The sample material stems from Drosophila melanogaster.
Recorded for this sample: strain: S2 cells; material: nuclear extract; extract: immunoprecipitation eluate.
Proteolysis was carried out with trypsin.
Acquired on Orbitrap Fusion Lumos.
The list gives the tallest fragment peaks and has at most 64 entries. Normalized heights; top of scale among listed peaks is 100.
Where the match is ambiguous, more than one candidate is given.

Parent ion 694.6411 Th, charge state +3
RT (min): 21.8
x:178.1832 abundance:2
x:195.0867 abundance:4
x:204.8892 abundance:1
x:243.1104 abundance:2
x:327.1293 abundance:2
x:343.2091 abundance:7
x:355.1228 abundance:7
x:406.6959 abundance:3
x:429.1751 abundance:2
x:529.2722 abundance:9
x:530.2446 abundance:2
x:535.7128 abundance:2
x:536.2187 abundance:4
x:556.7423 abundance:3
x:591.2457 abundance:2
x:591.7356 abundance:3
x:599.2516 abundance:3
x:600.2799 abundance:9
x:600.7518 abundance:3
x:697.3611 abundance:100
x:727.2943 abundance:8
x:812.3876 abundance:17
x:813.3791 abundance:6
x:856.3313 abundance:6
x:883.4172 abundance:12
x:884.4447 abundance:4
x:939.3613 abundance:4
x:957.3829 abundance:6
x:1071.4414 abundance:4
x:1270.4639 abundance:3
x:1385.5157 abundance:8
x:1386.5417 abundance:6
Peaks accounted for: 343.2091 -> y3, 529.2722 -> y5, 697.3611 -> y7, 812.3876 -> y8, 406.6959 -> y8++, 883.4172 -> y9, 195.0867 -> b2, 355.1228 -> b3, 727.2943 -> b6, 856.3313 -> b7, 957.3829 -> b8, 1071.4414 -> b9, 536.2187 -> b9++, 939.3613 -> b8-H2O, 591.2457 -> b10-H2O++, 591.7356 -> b10-NH3++, 327.1293 -> a3, 243.1104 -> int NQ, 429.1751 -> int NQAD
Candidates:
1. GHC[Carbamidomethyl]PFQETNQADPAGEPAR [99%]
Elemental formula: C86H128N28O31S | Calculated monoisotopic mass: 2080.9021 Da | Bonds covered: 11 of 18 | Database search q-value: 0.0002 | Taxon: Drosophila melanogaster | Precursor neutral mass: 2080.901 Da | Order taken from the database: G1-H2, P4-Q6, P13-A14, G15-E16, P17-R19